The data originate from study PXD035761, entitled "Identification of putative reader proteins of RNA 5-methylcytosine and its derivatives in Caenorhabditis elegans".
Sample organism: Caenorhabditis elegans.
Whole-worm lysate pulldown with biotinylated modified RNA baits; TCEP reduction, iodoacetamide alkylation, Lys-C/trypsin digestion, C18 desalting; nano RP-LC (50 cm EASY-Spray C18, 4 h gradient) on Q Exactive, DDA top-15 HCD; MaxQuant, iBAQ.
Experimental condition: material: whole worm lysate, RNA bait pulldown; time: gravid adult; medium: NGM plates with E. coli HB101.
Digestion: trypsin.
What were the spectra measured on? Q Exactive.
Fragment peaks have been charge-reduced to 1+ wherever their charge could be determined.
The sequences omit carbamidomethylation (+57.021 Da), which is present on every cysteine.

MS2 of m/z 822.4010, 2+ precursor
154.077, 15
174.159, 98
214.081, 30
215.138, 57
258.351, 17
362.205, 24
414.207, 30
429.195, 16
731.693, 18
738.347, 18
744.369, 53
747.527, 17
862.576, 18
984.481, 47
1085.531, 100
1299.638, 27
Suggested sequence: SSGLDVTFVSSAMSQK, probable
PTMs: none
Chemical formula: C69H114N18O26S
Precursor error: +0.1 ppm
Backbone bonds with an ion: 5 of 15
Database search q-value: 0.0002
Neutral mass: 1642.787 Da
Order taken from the database: S1-L4, D5-V6, F8-V9, S10-M13, S14-K16
Assigned peaks:
154.077, 15 [unknown]
174.159, 98 [unknown]
214.081, 30 [b3-H2O]
215.138, 57 [unknown]
258.351, 17 [unknown]
362.205, 24 [y3]
414.207, 30 [unknown]
429.195, 16 [unknown]
731.693, 18 [unknown]
738.347, 18 [y7]
744.369, 53 [unknown]
747.527, 17 [unknown]
862.576, 18 [unknown]
984.481, 47 [y9]
1085.531, 100 [y10]
1299.638, 27 [y12]